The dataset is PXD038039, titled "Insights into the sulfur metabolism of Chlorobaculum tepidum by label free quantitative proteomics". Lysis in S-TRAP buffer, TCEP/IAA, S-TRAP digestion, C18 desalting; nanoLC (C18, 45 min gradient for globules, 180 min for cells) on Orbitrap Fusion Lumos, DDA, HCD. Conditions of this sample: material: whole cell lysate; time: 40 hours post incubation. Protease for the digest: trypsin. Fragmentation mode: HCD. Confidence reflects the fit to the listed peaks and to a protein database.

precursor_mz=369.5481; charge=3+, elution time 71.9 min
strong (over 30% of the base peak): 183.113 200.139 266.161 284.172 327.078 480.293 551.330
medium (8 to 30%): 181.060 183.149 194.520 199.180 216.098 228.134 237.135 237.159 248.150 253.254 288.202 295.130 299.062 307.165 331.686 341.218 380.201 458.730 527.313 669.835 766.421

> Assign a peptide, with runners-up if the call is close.
NLLSQAPVHK
ID confidence: firm, 99%
Competing matches: nothing close

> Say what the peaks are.
a2 (200.139) | internal SQ (216.098) | b2 (228.134) | internal VH (237.135) | y2-H2O (266.161) | y2 (284.172) | y6-NH3++ (331.686) | b3 (341.218) | y4 (480.293) | y5 (551.330) | y7 (766.421)

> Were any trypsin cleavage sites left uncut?
No missed cleavages.

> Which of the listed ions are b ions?
b2 and b3.